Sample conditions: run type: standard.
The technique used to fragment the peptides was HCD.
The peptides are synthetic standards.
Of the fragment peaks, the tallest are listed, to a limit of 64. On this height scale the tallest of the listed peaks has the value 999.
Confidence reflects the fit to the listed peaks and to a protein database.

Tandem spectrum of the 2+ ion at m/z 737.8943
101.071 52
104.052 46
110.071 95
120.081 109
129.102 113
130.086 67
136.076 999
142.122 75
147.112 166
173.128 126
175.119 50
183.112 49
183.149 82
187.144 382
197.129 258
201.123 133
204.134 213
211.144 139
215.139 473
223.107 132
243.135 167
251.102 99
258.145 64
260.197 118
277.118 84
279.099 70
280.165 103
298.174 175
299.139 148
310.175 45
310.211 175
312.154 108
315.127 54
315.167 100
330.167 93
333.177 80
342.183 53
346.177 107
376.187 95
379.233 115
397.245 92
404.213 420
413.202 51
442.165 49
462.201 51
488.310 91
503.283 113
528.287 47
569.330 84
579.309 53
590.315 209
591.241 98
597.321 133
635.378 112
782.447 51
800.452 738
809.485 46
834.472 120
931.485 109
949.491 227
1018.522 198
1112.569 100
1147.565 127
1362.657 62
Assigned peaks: y1 +K = 147.112 | y2 +G = 204.134 | y3 +E = 333.177 | y4 +A = 404.213 | y5 +V = 503.283 | y6 +S = 590.315 | y8 +PL = 800.452 | y9 +M = 931.485 | y10 +S = 1018.522 | y11 +E = 1147.565 | b2 +LT = 215.139 | y1-H2O = 129.102 | y1-NH3 = 130.086 | y3-H2O = 315.167 | y8-H2O = 782.447 | b2-H2O = 197.129 | b3-H2O = 310.211 | a2 = 187.144 | int. LS-CO = 173.128 | int. LS-H2O = 183.112 | int. PL-CO = 183.149 | int. LS = 201.123 | int. PL = 211.144 | int. IE = 243.135 | int. SVA = 258.145 | int. PLS-H2O = 280.165 | int. PLS = 298.174 | int. IES-H2O = 312.154 | int. IES = 330.167 | int. MPL = 342.183 | int. PLSV = 397.245 | int. PLSVAE = 597.321 | imm M = 104.052
Potential peptides:
  LTIESMPLSVAEGK - firm
Precursor mass error: -0.6 ppm; Matched intensity: 60%; Bond coverage: 11 of 13; Precursor neutral mass: 1473.774 Da